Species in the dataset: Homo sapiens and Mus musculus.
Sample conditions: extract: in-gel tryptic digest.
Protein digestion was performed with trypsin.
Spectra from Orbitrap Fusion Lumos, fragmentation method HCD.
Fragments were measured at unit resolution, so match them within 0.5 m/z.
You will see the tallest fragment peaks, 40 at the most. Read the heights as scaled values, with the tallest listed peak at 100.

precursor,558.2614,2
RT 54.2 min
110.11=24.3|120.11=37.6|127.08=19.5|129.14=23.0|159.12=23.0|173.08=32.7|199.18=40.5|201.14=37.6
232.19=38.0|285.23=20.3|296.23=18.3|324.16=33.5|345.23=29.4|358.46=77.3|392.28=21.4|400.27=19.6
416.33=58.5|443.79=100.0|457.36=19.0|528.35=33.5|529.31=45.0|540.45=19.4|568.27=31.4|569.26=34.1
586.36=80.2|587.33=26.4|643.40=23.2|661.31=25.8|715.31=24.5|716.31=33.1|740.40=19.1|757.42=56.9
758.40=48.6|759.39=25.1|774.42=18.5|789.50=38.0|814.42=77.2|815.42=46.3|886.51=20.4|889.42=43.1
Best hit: GDEC(+125.05)GLALGR
Match probability: 0.99
Molecular formula: C45H74N14O17S
Error: +0.5 ppm
Explained intensity: 30%
Measured neutral mass: 1114.508 Da
Order not fixed by the main ion series: G1-D2, G9-R10
Identified fragments: 586.36 is y6, 814.42 is y7, 416.33 is y4, 815.42 is y7 isotope, 529.31 is y5, 232.19 is y2, 173.08 is b2, 345.23 is y3, 587.33 is y6 isotope